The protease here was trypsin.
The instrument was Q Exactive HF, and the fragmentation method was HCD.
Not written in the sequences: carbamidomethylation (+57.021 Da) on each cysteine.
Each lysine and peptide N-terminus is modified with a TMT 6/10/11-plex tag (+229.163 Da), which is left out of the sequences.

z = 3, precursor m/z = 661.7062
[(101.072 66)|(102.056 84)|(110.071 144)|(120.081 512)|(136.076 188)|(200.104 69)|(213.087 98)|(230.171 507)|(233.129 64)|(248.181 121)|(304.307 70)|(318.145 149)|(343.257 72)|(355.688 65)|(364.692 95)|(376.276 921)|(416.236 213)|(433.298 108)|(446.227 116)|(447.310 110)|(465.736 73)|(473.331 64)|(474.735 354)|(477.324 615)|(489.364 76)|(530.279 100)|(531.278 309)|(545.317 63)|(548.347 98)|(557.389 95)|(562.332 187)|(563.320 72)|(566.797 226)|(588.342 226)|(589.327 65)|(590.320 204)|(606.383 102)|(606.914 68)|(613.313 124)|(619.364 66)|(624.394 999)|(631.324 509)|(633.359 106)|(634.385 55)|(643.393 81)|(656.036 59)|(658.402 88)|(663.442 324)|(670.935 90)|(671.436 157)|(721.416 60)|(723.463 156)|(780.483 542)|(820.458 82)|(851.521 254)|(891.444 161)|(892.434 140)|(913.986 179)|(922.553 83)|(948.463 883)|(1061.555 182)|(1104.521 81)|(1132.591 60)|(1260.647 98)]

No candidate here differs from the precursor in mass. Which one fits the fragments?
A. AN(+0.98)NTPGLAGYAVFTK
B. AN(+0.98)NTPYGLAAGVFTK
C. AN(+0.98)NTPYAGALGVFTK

Option: B; peptide: AN(+0.98)NTPYGLAAGVFTK.

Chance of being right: 0.95
Fragment ions: {"y(3)": 624.394, "y(1)": 376.276, "b(7)": 948.463, "y(2)": 477.324, "y(5)": 780.483, "imm(F)": 120.081, "b(4)": 631.324, "cleaved tag": 230.171, "y(6)": 851.521, "b(2)": 416.236, "imm(Y)": 136.076, "b(8)": 1061.555, "b(6)": 891.444, "y(4)": 723.463, "internal-PYG": 318.145, "b(4)-H2O": 613.313, "y(3)-H2O": 606.383, "b(3)": 530.279, "b(11)": 1260.647, "y(7)": 922.553, "internal-AAG": 200.104, "y(10)-H2O²⁺": 619.364, "b(9)": 1132.591, "precursor-NH3³⁺": 656.036}